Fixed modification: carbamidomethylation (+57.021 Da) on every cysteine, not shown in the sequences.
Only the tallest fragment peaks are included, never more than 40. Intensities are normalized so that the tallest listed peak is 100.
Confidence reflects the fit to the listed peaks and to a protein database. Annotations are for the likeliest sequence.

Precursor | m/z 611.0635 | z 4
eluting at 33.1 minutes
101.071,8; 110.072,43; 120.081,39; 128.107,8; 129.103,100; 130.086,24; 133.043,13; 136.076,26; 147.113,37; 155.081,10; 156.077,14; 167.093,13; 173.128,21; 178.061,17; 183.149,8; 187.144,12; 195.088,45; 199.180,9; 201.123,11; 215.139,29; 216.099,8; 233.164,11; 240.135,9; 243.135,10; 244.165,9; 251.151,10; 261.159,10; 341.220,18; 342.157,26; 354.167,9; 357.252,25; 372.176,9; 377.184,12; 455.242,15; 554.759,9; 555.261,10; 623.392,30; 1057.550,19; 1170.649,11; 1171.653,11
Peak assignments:
* 101.07 = immonium Q
* 110.07 = immonium H
* 120.08 = immonium F
* 129.10 = y1-H2O
* 130.09 = y1-NH3
* 133.04 = immonium C(cam)
* 147.11 = y1
* 167.09 = a2
* 195.09 = b2
* 251.15 = y6³⁺
* 342.16 = b3
* 357.25 = y3
* 455.24 = b4
Top hit: GHFLLKQDCDTFDLHEKPLK (90%)
Elemental formula: C110H169N29O32S; Precursor error: +1.6 ppm; Matched intensity: 52%; Cleavages seen: 6 of 19; Order taken from the database: G1-H2, L5-L14, H15-K17, P18-L19

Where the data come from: Experimental condition: run type: standard. Precursors were fragmented using HCD. The peptides are synthetic standards.